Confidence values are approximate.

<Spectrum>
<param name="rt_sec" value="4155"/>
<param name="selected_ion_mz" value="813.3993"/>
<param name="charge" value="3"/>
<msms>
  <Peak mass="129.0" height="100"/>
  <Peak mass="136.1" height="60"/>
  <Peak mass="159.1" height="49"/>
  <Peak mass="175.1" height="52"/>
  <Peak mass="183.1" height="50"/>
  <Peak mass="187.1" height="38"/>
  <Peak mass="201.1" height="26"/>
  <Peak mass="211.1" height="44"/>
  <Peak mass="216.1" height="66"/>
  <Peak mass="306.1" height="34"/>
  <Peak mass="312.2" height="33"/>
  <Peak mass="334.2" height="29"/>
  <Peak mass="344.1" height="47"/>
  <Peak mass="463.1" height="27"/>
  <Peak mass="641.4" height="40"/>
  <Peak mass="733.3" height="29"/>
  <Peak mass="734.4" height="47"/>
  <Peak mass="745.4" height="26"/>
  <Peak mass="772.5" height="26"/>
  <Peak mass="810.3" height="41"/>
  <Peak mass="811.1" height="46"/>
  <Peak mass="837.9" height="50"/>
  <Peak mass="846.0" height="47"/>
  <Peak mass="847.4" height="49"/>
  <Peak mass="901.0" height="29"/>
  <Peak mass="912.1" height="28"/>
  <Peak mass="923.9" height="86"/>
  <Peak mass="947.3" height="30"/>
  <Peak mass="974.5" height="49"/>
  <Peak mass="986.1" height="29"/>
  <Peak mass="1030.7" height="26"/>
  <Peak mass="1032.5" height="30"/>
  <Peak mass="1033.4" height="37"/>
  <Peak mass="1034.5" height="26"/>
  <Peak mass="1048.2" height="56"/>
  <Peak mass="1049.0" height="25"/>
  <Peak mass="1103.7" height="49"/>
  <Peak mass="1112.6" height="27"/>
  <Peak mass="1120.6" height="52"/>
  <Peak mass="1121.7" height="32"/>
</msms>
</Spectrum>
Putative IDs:
#1 SQQFEQAADAELSWITETQKK [high]
Modifications: none
Monoisotopic mass: 2437.1761 Da
Matched intensity: 45%
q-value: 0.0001
Organism: Mus musculus
Observed mass: 2437.176 Da
Residues the ladder does not order: S1-Q2, E5-Q6, A8-L12, T16-K21
Ion assignments:
m/z 129.0: y_1-H2O
m/z 159.1: imm W
m/z 216.1: b_2
m/z 344.1: b_3
m/z 463.1: a_4
m/z 734.4: y_6
m/z 810.3: y_14(2+)
m/z 846.0: y_15(2+)
m/z 847.4: y_7
m/z 901.0: y_16-H2O(2+)
m/z 974.5: y_17(2+)
m/z 1033.4: y_8
m/z 1034.5: y_8+i
m/z 1048.2: y_18(2+)
m/z 1120.6: y_9
m/z 1121.7: y_9+i

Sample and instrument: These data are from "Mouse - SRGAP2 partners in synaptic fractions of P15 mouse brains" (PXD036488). The sample originates from Mus musculus. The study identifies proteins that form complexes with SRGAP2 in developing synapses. Recorded for this sample: strain: Swiss; material: brain synaptic membrane fraction; time: postnatal day 15; extract: co-immunoprecipitation, on-bead tryptic digest. The digesting enzyme was trypsin. The peptide ions were fragmented by HCD; the mass spectrometer was Orbitrap Fusion. MS2 resolution: low (0.5 m/z tolerance).